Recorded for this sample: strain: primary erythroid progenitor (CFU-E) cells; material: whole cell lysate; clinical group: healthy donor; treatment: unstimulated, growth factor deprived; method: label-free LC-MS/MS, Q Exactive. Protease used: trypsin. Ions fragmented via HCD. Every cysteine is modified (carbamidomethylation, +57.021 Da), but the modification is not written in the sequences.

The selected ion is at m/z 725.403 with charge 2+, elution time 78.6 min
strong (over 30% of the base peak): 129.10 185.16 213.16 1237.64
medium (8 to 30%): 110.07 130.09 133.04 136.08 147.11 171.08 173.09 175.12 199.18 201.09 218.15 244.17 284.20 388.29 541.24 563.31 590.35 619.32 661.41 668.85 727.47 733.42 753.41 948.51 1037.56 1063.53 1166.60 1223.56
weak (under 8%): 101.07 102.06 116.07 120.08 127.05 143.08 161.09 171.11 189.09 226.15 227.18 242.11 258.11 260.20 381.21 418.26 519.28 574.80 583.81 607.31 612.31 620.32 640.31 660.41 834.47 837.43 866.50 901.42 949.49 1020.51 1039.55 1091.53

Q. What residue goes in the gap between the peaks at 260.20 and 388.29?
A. The gap is 128.09, which matches lysine (K), residue mass 128.09.

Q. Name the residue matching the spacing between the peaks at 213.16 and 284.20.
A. With a residue mass of 71.04, alanine (A) matches the gap of 71.04.

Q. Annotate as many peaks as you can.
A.
y1 +K	147.11
y2 +I	260.20
y3 +K	388.29
y5 +SD	590.35
y6 +Y	753.41
y7 +L	866.50
y9 +GN	1037.56
y9^2+	519.28
y10 +E	1166.60
y10^2+	583.81
y11 +A	1237.64
y11^2+	619.32
y12^2+ +V	668.85
b2 +LV	213.16
b3 +A	284.20
y1-H2O	129.10
y1-NH3	130.09
y10-H2O^2+	574.80
a2	185.16
VA internal	171.11
AE-CO internal	173.09
AE internal	201.09
AEG internal	258.11
Imm-E	102.06
Imm-Y	136.08

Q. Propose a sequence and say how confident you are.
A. LVAEGNLYSDKIK
Reliability: confident
Also possible: none

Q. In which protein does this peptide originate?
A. Spectrin beta chain, erythrocytic (SPTB, P11277), residues 1234 to 1246.

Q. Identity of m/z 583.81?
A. Ion y10^2+ is the peak at m/z 583.81: the last 10 residues (EGNLYSDKIK), charge 2+.

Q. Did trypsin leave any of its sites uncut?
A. Yes, 1: after K11.

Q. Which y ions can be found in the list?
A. y1, y2, y3, y5, y6, y7, y9, y10, y11 and y12.